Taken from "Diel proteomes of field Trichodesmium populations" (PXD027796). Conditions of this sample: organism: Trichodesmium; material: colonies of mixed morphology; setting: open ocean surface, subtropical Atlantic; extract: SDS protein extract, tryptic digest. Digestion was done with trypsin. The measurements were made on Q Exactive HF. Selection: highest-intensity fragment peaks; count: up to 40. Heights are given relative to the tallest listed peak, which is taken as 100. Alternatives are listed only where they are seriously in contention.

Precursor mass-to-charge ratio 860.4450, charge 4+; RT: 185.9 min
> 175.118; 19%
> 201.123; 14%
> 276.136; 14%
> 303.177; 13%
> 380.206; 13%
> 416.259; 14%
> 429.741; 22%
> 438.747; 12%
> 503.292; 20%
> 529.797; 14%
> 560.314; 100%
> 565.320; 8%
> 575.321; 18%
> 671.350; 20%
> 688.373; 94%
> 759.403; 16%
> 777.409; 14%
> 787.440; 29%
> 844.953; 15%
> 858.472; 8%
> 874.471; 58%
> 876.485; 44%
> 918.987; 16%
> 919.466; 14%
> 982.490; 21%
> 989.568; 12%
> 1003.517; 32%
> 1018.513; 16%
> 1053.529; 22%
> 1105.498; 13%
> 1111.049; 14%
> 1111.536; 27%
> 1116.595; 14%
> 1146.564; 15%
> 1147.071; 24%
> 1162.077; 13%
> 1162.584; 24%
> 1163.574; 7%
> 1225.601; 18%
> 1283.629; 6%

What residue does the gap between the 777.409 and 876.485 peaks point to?
A difference of 99.076 is observed; it matches valine (V), residue mass 99.068.

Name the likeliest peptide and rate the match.
M(ox)KSVITTVISAADAAGRFPSTSDLESVQGSIQR, 99%

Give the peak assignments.
560.31: y(5), 688.37: y(6), 874.47: y(8), 876.49: b(8), 1003.52: y(9), 787.44: y(7), 1147.07: y(22)++ iso1, 1162.58: b(23)++ iso1, 1053.53: y(20)++, 429.74: b(8)-H2O++, 982.49: y(18)++, 503.29: y(4), 671.35: y(6)-NH3, 175.12: y(1), 575.32: b(5), 1225.60: y(24)++, 759.40: b(7)-H2O, 1146.56: y(22)++, 844.95: b(17)++, 416.26: y(3), 1116.60: y(10), 529.80: b(10)-H2O++, 201.12: internal TV, 777.41: b(7), 1111.05: y(21)++, 276.14: b(2), 303.18: y(2), 380.21: b(7)-H2O++, 1162.08: b(23)++, 989.57: b(9), 438.75: b(8)++, 858.47: b(8)-H2O, 565.32: b(11)-H2O++

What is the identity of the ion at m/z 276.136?
Ion: b(2). m/z: 276.136. Corresponds to the first 2 residues (MK), charge 1+.

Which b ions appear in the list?
b2, b5, b7, b8, b9, b17 and b23.

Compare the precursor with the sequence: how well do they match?
Error +1.4 ppm vs. calculated m/z 860.4438.